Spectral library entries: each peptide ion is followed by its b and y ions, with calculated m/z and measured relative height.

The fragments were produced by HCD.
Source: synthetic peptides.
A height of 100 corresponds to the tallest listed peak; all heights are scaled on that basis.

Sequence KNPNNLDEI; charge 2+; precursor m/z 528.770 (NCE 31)
796.395 (100%) <b7>
132.102 (73%) <y1>
568.284 (69%) <b5>
925.437 (63%) <b8>
681.368 (29%) <b6>
454.241 (12%) <b4>
261.145 (9%) <y2>
284.646 (9%) <b5++>
814.394 (9%) <y7>
398.701 (6%) <b7++>
376.171 (3%) <y3>

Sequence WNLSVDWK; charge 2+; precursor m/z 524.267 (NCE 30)
333.192 (100%) <y2>
747.404 (88%) <y6>
634.320 (82%) <y5>
861.446 (68%) <y7>
301.130 (50%) <b2>
448.219 (28%) <y3>
147.113 (20%) <y1>
547.287 (20%) <y4>
414.214 (8%) <b3>
715.341 (4%) <b6>
501.246 (1%) <b4>

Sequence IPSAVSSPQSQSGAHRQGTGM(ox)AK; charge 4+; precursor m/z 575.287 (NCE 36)
716.341 (100%) <y14++>
608.796 (85%) <y12++>
642.346 (42%) <b7>
565.280 (39%) <y11++>
828.897 (34%) <y16++>
552.934 (26%) <y16+++>
672.826 (26%) <y13++>
468.282 (23%) <b5>
915.929 (23%) <y18++>
211.144 (18%) <b2>
369.213 (18%) <b4>
501.251 (18%) <y9++>
780.371 (17%) <y15++>
218.150 (15%) <y2>
147.113 (14%) <y1>
708.334 (14%) <y7>
872.413 (13%) <y17++>
717.852 (12%) <b15++>
864.436 (9%) <y8>
422.207 (7%) <y4>
555.314 (7%) <b6>
867.457 (7%) <b9>
406.200 (6%) <y12+++>
965.463 (6%) <y19++>
520.583 (5%) <y15+++>
523.254 (5%) <y5>
581.945 (5%) <y17+++>
1001.495 (5%) <y9>
1216.585 (5%) <y12>
298.176 (4%) <b3>
432.721 (4%) <y8++>
536.769 (4%) <y10++>
580.276 (4%) <y6>
1044.498 (4%) <y21++>
477.897 (3%) <y14+++>
1129.553 (3%) <y11>

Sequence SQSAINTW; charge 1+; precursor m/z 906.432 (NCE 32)
216.098 (100%) <b2>
374.167 (65%) <b4>
487.251 (32%) <b5>
303.130 (31%) <b3>
306.145 (25%) <y2>
205.097 (10%) <y1>
420.188 (7%) <y3>
702.342 (7%) <b7>
601.294 (4%) <b6>

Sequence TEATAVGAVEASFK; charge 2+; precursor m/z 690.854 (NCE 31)
808.420 (100%) <y8>
231.098 (61%) <b2>
907.488 (53%) <y9>
978.525 (41%) <y10>
302.135 (34%) <b3>
147.113 (33%) <y1>
294.181 (31%) <y2>
1150.610 (31%) <y12>
1079.573 (28%) <y11>
680.361 (17%) <y6>
381.213 (16%) <y3>
581.293 (16%) <y5>
751.398 (13%) <y7>
403.182 (12%) <b4>
452.250 (12%) <y4>
474.219 (11%) <b5>
573.288 (7%) <b6>

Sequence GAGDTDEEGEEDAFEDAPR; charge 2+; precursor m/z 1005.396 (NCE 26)
1235.517 (100%) <y11>
272.172 (51%) <y2>
343.209 (51%) <y3>
1049.453 (51%) <y9>
587.278 (47%) <y5>
920.411 (42%) <y8>
734.347 (41%) <y6>
775.274 (40%) <b8>
1364.560 (38%) <y12>
805.384 (33%) <y7>
458.236 (31%) <y4>
941.367 (24%) <y17++>
402.162 (23%) <b5>
517.189 (23%) <b6>
646.231 (23%) <b7>
961.338 (19%) <b10>
1178.496 (17%) <y10>
855.342 (14%) <y15++>
1493.603 (14%) <y13>
301.114 (13%) <b4>
1205.408 (13%) <b12>
1090.381 (12%) <b11>
1276.445 (10%) <b13>
1608.630 (10%) <y14>
832.296 (7%) <b9>
1423.513 (7%) <b14>
175.119 (5%) <y1>
1667.583 (4%) <b16>
912.856 (3%) <y16++>
976.885 (3%) <y18++>
1552.556 (3%) <b15>
1738.620 (3%) <b17>
129.066 (2%) <b2>
186.087 (2%) <b3>

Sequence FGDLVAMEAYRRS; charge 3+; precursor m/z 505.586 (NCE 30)
684.340 (100%) <y12++>
655.830 (46%) <y11++>
541.774 (40%) <y9++>
598.316 (36%) <y10++>
492.240 (26%) <y8++>
320.124 (19%) <b3>
205.097 (9%) <b2>
106.050 (3%) <y1>
326.680 (3%) <y5++>
456.721 (3%) <y7++>
433.208 (2%) <b4>
652.353 (1%) <y5>

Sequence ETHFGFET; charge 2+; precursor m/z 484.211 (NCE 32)
120.066 (100%) <y1>
231.098 (40%) <b2>
719.315 (36%) <b6>
368.156 (35%) <b3>
572.246 (27%) <b5>
360.161 (13%) <b6++>
848.357 (13%) <b7>
515.225 (12%) <b4>
600.266 (5%) <y5>
453.198 (3%) <y4>

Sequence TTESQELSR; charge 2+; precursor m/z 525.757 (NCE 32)
848.411 (100%) <y7>
719.368 (78%) <y6>
203.103 (28%) <b2>
504.278 (20%) <y4>
632.336 (19%) <y5>
375.235 (13%) <y3>
262.151 (12%) <y2>
949.458 (12%) <y8>
332.145 (2%) <b3>
419.177 (1%) <b4>

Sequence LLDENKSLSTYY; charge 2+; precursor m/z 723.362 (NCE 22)
1101.579 (100%) <b10>
1219.548 (93%) <y10>
345.145 (73%) <y2>
227.175 (41%) <b2>
632.825 (41%) <b11++>
913.499 (37%) <b8>
1000.531 (34%) <b9>
182.081 (29%) <y1>
1264.642 (29%) <b11>
975.478 (17%) <y8>
551.293 (14%) <b10++>
446.192 (12%) <y3>
342.202 (10%) <b3>
713.383 (10%) <b6>
1104.521 (10%) <y9>
471.245 (8%) <b4>
533.224 (8%) <y4>
800.415 (8%) <b7>
861.435 (8%) <y7>
585.288 (7%) <b5>
666.820 (7%) <y11++>
646.308 (5%) <y5>
1332.632 (5%) <y11>
733.340 (3%) <y6>
500.769 (2%) <b9++>

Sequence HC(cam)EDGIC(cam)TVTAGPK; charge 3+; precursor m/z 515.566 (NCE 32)
599.188 (100%) <b5>
673.388 (53%) <y7>
833.419 (47%) <y8>
712.272 (41%) <b6>
473.272 (35%) <y5>
572.340 (30%) <y6>
301.187 (21%) <y3>
298.097 (19%) <b2>
244.166 (12%) <y2>
372.224 (12%) <y4>
417.213 (10%) <y8++>
542.166 (8%) <b4>
147.113 (5%) <y1>
872.303 (4%) <b7>
271.587 (3%) <b4++>
427.139 (3%) <b3>
973.350 (3%) <b8>
300.098 (1%) <b5++>

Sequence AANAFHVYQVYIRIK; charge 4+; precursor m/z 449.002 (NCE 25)
550.975 (100%) <y13+++>
574.654 (63%) <y14+++>
692.445 (41%) <y5>
733.419 (27%) <y11++>
143.081 (25%) <b2>
659.885 (23%) <y10++>
512.961 (21%) <y12+++>
529.382 (20%) <y4>
768.938 (18%) <y12++>
791.514 (15%) <y6>
346.726 (12%) <y5++>
489.282 (10%) <y11+++>
591.356 (10%) <y9++>
416.298 (6%) <y3>
440.259 (6%) <y10+++>
541.821 (6%) <y8++>
257.124 (5%) <b3>
396.261 (5%) <y6++>
147.113 (4%) <y1>
1082.636 (3%) <y8>
460.290 (2%) <y7++>
825.959 (2%) <y13++>
260.197 (1%) <y2>
919.572 (1%) <y7>